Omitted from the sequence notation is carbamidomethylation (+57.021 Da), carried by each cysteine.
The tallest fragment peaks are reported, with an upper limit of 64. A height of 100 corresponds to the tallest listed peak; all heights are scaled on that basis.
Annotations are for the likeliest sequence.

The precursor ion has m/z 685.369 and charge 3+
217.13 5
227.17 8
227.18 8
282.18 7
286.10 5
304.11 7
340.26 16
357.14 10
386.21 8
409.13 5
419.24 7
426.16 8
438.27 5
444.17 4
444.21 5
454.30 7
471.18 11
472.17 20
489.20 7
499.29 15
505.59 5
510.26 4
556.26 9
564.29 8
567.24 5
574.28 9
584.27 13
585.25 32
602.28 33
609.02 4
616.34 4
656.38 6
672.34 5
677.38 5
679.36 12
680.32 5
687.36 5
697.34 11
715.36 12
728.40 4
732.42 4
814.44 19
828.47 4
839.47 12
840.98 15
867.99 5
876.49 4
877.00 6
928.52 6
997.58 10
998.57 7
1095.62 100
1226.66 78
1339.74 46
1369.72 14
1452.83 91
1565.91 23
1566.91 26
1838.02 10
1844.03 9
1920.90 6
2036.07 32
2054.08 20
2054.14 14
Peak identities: 677.38: y7, 814.44: y8, 998.57: y10, 1095.62: y11, 1226.66: y12, 1339.74: y13, 1452.83: y14, 1565.91: y15, 1838.02: y18, 304.11: b3, 489.20: b5, 602.28: b6, 715.36: b7, 357.14: b4-H2O, 471.18: b5-H2O, 472.17: b5-NH3, 584.27: b6-H2O, 585.25: b6-NH3, 574.28: a6, 687.36: a7, 679.36: precursor-H2O(3+), 227.18: internal IL, 282.18: internal PAI, 340.26: internal ILI, 386.21: internal SANI, 419.24: internal PAIH, 454.30: internal NILI, 1566.91: y15 13C
Best hit: TDSANILIMPAIHAASISTK
Assignment confidence: almost certain, 99%
Modified residues: none
Molecular formula: C89H152N24O29S
Monoisotopic mass: 2053.0878 Da
Matched intensity: 68%
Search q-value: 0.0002
Taxon: Caulobacter vibrioides
Precursor neutral mass: 2053.085 Da
Cleavage: one end was not made by the enzyme
Stretches of unproven order: T1-D2, A4-N5, A11-I12, A14-K20

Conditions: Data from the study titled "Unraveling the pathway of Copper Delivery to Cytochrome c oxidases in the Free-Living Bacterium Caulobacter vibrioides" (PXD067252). The sample analysed here came from Caulobacter vibrioides NA1000. Sample conditions: strain: NA1000; material: whole cells. Digested with trypsin. Measurements were performed with timsTOF Pro as the instrument.